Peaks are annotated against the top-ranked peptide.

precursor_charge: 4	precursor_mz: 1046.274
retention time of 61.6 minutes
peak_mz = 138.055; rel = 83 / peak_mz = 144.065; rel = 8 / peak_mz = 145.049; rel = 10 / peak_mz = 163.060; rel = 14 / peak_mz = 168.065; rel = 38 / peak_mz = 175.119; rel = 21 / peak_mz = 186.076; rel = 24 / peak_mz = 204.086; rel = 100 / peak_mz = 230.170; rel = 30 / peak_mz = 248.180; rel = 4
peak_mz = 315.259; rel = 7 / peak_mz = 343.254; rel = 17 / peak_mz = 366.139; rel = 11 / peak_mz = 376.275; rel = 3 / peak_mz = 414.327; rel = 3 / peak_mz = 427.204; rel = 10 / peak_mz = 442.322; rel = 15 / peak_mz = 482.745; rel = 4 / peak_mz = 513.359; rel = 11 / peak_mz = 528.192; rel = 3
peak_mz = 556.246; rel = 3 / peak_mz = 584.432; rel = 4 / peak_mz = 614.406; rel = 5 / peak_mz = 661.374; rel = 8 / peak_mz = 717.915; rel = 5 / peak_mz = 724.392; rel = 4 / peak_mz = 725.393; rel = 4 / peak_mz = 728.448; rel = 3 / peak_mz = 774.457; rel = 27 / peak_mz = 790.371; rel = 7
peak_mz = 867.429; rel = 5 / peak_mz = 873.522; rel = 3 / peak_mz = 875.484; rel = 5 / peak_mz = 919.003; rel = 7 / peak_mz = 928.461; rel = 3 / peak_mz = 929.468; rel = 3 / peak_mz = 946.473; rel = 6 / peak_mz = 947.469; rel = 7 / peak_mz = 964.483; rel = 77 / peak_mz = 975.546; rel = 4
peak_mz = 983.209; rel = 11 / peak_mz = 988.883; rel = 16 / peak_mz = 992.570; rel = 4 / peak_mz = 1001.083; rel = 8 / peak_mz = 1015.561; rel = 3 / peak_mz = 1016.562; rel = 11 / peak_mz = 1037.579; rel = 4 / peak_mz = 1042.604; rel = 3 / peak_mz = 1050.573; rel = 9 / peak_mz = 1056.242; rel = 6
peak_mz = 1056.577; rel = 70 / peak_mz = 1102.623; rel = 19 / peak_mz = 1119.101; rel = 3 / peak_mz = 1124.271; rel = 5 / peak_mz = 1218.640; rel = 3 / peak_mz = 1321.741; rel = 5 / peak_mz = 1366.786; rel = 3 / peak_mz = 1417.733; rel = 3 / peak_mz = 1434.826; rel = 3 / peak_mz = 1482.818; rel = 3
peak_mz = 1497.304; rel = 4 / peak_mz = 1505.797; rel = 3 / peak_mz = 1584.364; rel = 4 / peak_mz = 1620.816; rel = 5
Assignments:
- y1 +R, 175.119
- y3 +HD, 427.204
- y4 +E, 556.246
- y7 +PTI, 867.429
- y8 +P, 964.483
- y8²⁺, 482.745
- y9 +K[+229.1629], 1321.741
- y9²⁺, 661.374
- y10 +L, 1434.826
- y10²⁺, 717.915
- y11²⁺ +L, 774.457
- y13²⁺ +SD, 875.484
- y14²⁺ +S, 919.003
- y15²⁺ +L, 975.546
- y18²⁺ +GTE, 1119.101
- b1 +[+229.1629]-L, 343.254
- b2 +V, 442.322
- b3 +A, 513.359
- b4 +T, 614.406
- b5 +N, 728.448
- b8 +GTE, 1015.561
- b12, 1417.733
- b15²⁺ +LLK[+229.1629], 1001.083
- y8-H2O, 946.473
- b15-NH3²⁺, 992.570
- a1, 315.259
- a2, 414.327
- ox HexNAc fragment, 138.055
- ox HexNAc fragment, 144.065
- ox HexNAc-2H2O, 168.065
- ox HexNAc-H2O, 186.076
- ox HexNAc, 204.086
- ox HexHexNAc, 366.139
- ox Hex2HexNAc, 528.192
- Y0³⁺, 988.883
- Y1³⁺, 1056.577
- Y2³⁺, 1124.271
- Y0²⁺, 1482.818
- Y1²⁺, 1584.364
- int(LLK[+229.1629]), 584.432
- whole tag, 230.170
- y8-H2O+i, 947.469
- b8+i, 1016.562
Top hit: [+229.1629]-LVATN[+1216.4229]GTELSSDLLK[+229.1629]PPTIEHDR with an M+1 precursor
Assignment confidence: 90%
Monoisotopic mass: 4180.0562 Da; Explained intensity: 85%; Bonds covered: 16 of 22; Source protein: Hemocyanin type 2 (A0A7R6MNQ8); Position in protein: 2847-2869; Observed mass: 4181.067 Da (M+1 peak); Residues the ladder does not order: G6-E8, S11-D12, P17-I19, H21-D22

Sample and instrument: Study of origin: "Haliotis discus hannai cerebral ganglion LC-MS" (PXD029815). The sample comes from Haliotis discus hannai. Sample conditions: run type: fraction series; material: cerebral ganglion; time of day: 00:00 (group D) and 12:00 (group L) mixed in TMT set. Digestion: trypsin. Fragmentation by HCD; spectra measured on LTQ FT.